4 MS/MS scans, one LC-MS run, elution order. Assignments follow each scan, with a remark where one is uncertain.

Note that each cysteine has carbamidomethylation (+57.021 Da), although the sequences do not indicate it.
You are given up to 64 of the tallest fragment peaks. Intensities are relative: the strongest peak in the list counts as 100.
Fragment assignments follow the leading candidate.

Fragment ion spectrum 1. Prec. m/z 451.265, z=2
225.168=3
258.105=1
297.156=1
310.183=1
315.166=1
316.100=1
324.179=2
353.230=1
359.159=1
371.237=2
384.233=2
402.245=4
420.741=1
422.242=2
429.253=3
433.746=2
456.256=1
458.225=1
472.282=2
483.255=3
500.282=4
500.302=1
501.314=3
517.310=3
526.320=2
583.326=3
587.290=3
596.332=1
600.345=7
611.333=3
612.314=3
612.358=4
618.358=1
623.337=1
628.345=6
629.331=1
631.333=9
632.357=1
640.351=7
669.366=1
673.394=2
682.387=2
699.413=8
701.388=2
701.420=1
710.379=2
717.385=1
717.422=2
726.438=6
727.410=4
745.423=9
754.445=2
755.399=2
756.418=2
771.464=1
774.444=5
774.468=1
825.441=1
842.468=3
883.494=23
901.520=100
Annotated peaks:
* 402.245 = y3
* 745.423 = y6
* 371.237 = b3
* 500.282 = b4
* 628.345 = b5
* 727.410 = b6
* 384.233 = y3-H2O
* 353.230 = b3-H2O
* 483.255 = b4-NH3
* 710.379 = b6-NH3
* 600.345 = a5
* 699.413 = a6
* 901.520 = p
Putative peptide: RLTEQVR, 0.90

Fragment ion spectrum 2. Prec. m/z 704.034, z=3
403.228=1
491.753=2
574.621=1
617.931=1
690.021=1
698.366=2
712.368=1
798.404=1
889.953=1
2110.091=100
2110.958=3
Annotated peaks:
* 403.228 = y5
* 491.753 = b8 2+
* 889.953 = b16 2+
* 698.366 = p-NH3 3+
* 2110.091 = p
Putative peptide: TLRQPDRDSPEEVALAAGGK, 0.60

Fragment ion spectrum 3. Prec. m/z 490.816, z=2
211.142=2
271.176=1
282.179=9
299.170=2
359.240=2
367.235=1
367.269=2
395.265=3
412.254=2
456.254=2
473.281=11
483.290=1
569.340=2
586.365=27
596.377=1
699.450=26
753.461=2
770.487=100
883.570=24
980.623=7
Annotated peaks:
* 359.240 = y3
* 473.281 = y4
* 586.365 = y5
* 699.450 = y6
* 770.487 = y7
* 883.570 = y8
* 211.142 = b2
* 282.179 = b3
* 395.265 = b4
* 271.176 = y2-NH3
* 456.254 = y4-NH3
* 569.340 = y5-NH3
* 753.461 = y7-NH3
* 367.269 = a4
* 980.623 = p
* 299.170 = internal LNA
* 412.254 = internal ALLN
Putative peptide: PIALLNALR, 0.90

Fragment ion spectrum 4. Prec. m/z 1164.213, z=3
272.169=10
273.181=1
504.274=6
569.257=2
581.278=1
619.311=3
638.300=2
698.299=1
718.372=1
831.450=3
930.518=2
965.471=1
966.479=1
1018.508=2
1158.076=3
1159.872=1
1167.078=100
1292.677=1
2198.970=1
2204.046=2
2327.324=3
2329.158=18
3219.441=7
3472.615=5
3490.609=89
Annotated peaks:
* 272.169 = y2
* 581.278 = y5
* 638.300 = y6
* 966.479 = y9
* 1292.677 = y13
* 2198.970 = b19
* 3219.441 = b30
* 1018.508 = y20-H2O 2+
* 3490.609 = p
Putative peptide: GEGCWLYDQDGRDYLDLAAGVAVNTLGHGDPR, 0.60

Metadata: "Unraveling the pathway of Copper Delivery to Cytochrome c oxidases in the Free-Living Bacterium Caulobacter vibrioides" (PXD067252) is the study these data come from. The origin of the sample is Caulobacter vibrioides NA1000. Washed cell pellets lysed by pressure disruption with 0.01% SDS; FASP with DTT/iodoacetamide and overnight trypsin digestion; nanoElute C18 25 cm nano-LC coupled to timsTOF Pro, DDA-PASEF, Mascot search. Sample conditions: strain: NA1000; material: whole cells. For digestion, trypsin was used. Instrument for these spectra: timsTOF Pro.